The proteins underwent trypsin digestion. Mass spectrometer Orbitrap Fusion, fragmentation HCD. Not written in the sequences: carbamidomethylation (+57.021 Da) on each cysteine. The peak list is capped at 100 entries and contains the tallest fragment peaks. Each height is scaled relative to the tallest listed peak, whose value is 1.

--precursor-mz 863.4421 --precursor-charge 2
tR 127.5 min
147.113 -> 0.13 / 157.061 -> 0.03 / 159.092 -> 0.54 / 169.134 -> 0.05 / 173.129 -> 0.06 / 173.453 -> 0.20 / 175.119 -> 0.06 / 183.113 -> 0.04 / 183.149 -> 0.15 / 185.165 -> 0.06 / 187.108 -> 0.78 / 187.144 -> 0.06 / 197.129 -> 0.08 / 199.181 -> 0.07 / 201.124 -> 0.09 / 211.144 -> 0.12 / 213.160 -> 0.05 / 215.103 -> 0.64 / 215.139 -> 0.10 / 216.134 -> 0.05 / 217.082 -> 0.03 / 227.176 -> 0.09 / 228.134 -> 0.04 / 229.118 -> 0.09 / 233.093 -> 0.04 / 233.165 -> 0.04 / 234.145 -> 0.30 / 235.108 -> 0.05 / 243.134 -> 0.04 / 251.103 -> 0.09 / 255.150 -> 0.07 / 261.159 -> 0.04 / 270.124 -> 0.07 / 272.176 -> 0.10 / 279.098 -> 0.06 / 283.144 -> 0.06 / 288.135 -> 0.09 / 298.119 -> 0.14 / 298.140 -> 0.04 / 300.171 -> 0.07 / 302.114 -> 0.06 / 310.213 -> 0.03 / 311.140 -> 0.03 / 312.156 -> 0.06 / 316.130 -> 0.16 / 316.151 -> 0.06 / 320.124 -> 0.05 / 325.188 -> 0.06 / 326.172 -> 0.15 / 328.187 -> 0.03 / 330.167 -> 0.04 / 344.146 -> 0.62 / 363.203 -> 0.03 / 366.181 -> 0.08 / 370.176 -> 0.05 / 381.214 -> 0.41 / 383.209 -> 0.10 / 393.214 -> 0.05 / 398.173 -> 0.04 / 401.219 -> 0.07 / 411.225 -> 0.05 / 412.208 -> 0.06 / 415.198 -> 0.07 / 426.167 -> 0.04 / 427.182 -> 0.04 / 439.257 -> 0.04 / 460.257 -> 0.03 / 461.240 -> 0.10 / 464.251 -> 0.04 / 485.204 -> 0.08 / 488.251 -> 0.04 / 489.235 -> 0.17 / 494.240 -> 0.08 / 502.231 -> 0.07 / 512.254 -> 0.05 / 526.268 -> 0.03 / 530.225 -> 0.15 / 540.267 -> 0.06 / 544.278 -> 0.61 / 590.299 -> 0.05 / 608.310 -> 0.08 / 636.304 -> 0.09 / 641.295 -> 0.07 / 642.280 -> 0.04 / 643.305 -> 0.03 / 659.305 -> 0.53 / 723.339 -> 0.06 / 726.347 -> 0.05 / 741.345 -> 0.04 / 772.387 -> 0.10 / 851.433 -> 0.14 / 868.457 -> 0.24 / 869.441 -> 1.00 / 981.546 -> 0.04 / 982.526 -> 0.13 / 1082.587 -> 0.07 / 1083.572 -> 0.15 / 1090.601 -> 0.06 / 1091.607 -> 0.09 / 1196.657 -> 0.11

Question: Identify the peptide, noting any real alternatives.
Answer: DVEWLTLPLN(deam)YFSK (99%)

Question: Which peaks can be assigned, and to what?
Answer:
869.441 y7
187.108 a2
215.103 b2
344.146 b3
544.278 y4
159.092 immonium W
659.305 y5
381.214 y3
234.145 y2
489.235 internal-PLN(deam)Y
316.130 internal-EW
1083.572 y9
530.225 b4
183.149 internal-LP-CO
326.172 internal-PLN(deam)
851.433 y7-H2O
298.119 internal-EW-H2O
147.113 y1
982.526 y8
211.144 internal-LP
1196.657 y10
772.387 y6
383.209 internal-WLT-H2O
272.176 internal-WL-CO
215.139 internal-LT
636.304 internal-PLN(deam)YF
201.124 internal-VE-CO
229.118 internal-VE
251.103 internal-N(deam)Y-CO
288.135 internal-EW-CO
197.129 internal-LT-H2O
502.231 a4
415.198 internal-VEW
300.171 internal-WL
641.295 y5-H2O
401.219 internal-WLT
187.144 internal-LT-CO
316.151 a3
283.144 internal-YF-CO
279.098 internal-N(deam)Y
723.339 internal-PLN(deam)YFS
235.108 internal-FS
216.134 y2-H2O
726.347 b6-H2O
642.280 y5-NH3
426.167 internal-N(deam)YF
439.257 internal-LPLN(deam)
398.173 internal-YFS
526.268 y4-H2O
363.203 y3-H2O
311.140 internal-YF
643.305 b5

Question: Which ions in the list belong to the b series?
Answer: b2, b3, b4 and b5.

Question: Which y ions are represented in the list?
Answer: y1, y2, y3, y4, y5, y6, y7, y8, y9 and y10.

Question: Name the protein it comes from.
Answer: UDP-4-keto-6-deoxy-N-acetylglucosamine 4-aminotransferase (pseC, D5RFF7), residues 275 to 288.

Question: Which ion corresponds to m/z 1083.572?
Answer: Ion: y9. m/z: 1083.572. Corresponds to the last 9 residues (TLPLNYFSK), charge 1+.